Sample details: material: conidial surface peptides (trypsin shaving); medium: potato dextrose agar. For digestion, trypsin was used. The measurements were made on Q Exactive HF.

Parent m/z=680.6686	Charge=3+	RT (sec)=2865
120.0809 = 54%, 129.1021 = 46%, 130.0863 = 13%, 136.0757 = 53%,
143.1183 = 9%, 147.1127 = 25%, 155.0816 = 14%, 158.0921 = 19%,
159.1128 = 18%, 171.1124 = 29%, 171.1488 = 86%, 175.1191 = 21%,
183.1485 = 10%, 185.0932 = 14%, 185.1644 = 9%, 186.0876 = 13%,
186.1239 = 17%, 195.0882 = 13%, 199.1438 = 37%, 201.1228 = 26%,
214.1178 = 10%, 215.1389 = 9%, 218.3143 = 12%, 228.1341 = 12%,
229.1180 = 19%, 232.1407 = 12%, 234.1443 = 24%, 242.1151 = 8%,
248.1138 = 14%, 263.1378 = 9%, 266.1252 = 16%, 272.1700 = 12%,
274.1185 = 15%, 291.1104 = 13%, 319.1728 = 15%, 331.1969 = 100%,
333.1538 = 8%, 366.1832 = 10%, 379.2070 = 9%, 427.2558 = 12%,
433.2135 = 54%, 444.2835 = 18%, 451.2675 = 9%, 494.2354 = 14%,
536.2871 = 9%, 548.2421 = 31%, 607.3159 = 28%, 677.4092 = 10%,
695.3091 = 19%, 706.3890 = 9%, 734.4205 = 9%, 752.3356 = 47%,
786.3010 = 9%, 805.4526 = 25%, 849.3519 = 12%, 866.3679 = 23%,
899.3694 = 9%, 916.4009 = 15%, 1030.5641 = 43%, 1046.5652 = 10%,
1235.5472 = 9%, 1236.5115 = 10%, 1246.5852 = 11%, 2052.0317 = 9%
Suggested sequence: VVIDLHGAPGSQNGFDNSGR
Match confidence: 0.99
Alternative assignments: none close
Molecular formula: C86H134N28O30
Theoretical neutral mass: 2038.9821 Da
Precursor error: +0.9 ppm
Matched intensity: 41%
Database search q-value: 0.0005
Fragment matches: F immonium 120.0809, y1-NH3 158.0921, a2 171.1488, y1 175.1191, b2 199.1438, y2 232.1407, internal PGS 242.1151, internal HGA 266.1252, y3 319.1728, internal LHGA 379.2070, b4 427.2558, y4 433.2135, y5 548.2421, b6 677.4092, y6 695.3091, b7 734.4205, y7 752.3356, b8 805.4526, y8-NH3 849.3519, y8 866.3679, b11 1046.5652, y12 1235.5472